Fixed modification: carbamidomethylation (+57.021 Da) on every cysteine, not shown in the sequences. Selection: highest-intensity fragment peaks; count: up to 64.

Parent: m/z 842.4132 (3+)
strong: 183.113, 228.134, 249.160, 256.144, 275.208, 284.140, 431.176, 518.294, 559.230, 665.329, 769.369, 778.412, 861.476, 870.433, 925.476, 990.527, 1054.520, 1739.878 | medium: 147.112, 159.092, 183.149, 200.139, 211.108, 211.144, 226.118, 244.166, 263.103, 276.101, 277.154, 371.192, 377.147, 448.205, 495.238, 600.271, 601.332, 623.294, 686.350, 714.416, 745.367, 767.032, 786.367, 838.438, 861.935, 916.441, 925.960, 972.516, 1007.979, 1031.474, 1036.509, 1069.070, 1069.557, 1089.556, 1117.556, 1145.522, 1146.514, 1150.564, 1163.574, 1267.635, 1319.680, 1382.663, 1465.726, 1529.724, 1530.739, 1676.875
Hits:
* LNPWM[Oxidation]QPIFDNVEFLM[Oxidation]GADKK (confidence 99%)
Mods: oxidation on M5 and oxidation on M16
Elemental formula: C115H173N27O33S2
Explained intensity: 64%
Stretches of unproven order: L1-N2, P3-W4, M5-Q6, P7-I8, N11-V12, G17-D19
Ions assigned: 147.112 is y1, 159.092 is immonium W, 200.139 is a2, 211.108 is b2-NH3, 228.134 is b2, 275.208 is y2, 276.101 is internal M[Oxidation]GA, 377.147 is internal FDN, 431.176 is internal PWM[Oxidation], 518.294 is y5, 559.230 is internal PWM[Oxidation]Q, 601.332 is y6-CH4SO, 665.329 is y6, 686.350 is internal PIFDNV, 714.416 is y7-CH4SO, 769.369 is internal PWM[Oxidation]QPI, 778.412 is y7, 786.367 is b6, 838.438 is y15-CH4SO²⁺, 861.476 is y8-CH4SO, 861.935 is y15-NH3²⁺, 870.433 is y15²⁺, 925.476 is y8, 925.960 is y16-NH3²⁺, 990.527 is y9-CH4SO, 1007.979 is y17²⁺, 1036.509 is y9-H2O, 1054.520 is y9, 1267.635 is y11, 1382.663 is y12, 1465.726 is y13-CH4SO, 1529.724 is y13, 1530.739 is y13 iso1, 1739.878 is y15

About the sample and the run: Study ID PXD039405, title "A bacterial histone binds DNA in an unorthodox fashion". Conditions of this sample: organism: Bdellovibrio bacteriovorus; material: cells; extract: whole cell extract; method: Q Exactive, HCD, 120 min gradient. The digestion used trypsin. Spectra were acquired by HCD fragmentation.